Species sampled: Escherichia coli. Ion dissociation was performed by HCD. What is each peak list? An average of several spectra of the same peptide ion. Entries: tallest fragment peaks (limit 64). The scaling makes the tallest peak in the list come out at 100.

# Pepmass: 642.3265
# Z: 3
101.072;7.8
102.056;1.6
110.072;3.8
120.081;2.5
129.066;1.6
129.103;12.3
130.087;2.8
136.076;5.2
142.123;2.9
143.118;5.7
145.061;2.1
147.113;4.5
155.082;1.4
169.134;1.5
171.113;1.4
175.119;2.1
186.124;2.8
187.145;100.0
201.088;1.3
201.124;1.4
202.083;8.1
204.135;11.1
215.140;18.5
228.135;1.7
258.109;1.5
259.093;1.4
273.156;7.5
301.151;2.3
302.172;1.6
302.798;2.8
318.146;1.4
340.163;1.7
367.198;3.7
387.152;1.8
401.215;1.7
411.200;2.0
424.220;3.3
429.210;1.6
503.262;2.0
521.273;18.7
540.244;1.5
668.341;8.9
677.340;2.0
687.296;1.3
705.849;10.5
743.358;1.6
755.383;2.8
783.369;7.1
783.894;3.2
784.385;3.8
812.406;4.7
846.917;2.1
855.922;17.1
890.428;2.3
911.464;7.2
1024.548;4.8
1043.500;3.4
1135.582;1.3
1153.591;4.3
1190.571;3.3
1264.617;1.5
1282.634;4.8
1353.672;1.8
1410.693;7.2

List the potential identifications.
TLSGGVGAEELKDFPGYGK
Match confidence: very strong
Close rivals: none in contention

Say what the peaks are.
internal GA-CO = 101.072 | imm E = 102.056 | imm F = 120.081 | internal GA = 129.066 | y1-H2O = 129.103 | y1-NH3 = 130.087 | imm Y = 136.076 | internal SG = 145.061 | y1 = 147.113 | internal PG = 155.082 | y2-H2O = 186.124 | a2 = 187.145 | internal AE = 201.088 | internal LS = 201.124 | internal SGG = 202.083 | y2 = 204.135 | b2 = 215.140 | internal VGA = 228.135 | internal GAE = 258.109 | internal EE = 259.093 | internal SGGV = 301.151 | b3 = 302.172 | internal PGY = 318.146 | y3 = 367.198 | internal GAEE = 387.152 | y4 = 424.220 | y5 = 521.273 | y6 = 668.341 | y12²⁺ = 677.340 | y13²⁺ = 705.849 | y14²⁺ = 755.383 | y7 = 783.369 | y15²⁺ = 783.894 | y15²⁺ M+1 = 784.385 | y16²⁺ = 812.406 | y17-H2O²⁺ = 846.917 | y17²⁺ = 855.922 | y8 = 911.464 | y9 = 1024.548 | y10-H2O = 1135.582 | y10 = 1153.591 | y11-H2O = 1264.617 | y11 = 1282.634 | y12 = 1353.672 | y13 = 1410.693

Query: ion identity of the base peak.
mz=187.145; ion=a2; description=the first 2 residues (TL), charge 1+, minus CO